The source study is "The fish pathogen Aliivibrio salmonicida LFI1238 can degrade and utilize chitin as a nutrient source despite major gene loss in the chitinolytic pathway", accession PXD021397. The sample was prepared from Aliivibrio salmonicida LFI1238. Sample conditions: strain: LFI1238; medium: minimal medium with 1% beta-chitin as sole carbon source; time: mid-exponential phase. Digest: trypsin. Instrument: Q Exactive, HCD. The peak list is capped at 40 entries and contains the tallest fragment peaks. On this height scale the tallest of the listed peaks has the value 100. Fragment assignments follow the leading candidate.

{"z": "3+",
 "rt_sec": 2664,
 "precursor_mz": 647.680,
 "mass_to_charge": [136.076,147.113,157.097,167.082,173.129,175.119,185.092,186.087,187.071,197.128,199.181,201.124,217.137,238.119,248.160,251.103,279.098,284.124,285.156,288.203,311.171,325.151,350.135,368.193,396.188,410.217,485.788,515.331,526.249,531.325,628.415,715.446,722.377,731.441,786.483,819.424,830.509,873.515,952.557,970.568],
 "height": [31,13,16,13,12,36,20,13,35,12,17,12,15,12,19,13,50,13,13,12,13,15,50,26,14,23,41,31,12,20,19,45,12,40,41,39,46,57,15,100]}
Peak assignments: 970.568 = y9; 873.515 = y8; 715.446 = y6; 485.788 = y9++; 786.483 = y7; 175.119 = y1; 187.071 = GE internal; 515.331 = y4; 185.092 = PS internal; 628.415 = y5; 157.097 = PS-CO internal; 952.557 = y9-H2O; 396.188 = b5-NH3; 167.082 = PS-H2O internal; 285.156 = NGL internal; 186.087 = AN internal; 284.124 = GEP internal; 173.129 = SI-CO internal; 526.249 = b6-H2O; 201.124 = SI internal; 288.203 = y2
Proposed sequence: GANGLMIGAGEPSASINLIR
Conf.: 90%
Modified residues: none
Elemental formula: C82H141N25O27S
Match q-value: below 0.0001
Residues the ladder does not order: G1-E11, N17-L18
Probable second peptide in the scan: YDAIVSLGSVIR [z=2] - 279.098 = b2; 350.135 = b3; 531.325 = y5; 731.441 = y7; 819.424 = b8; 830.509 = y8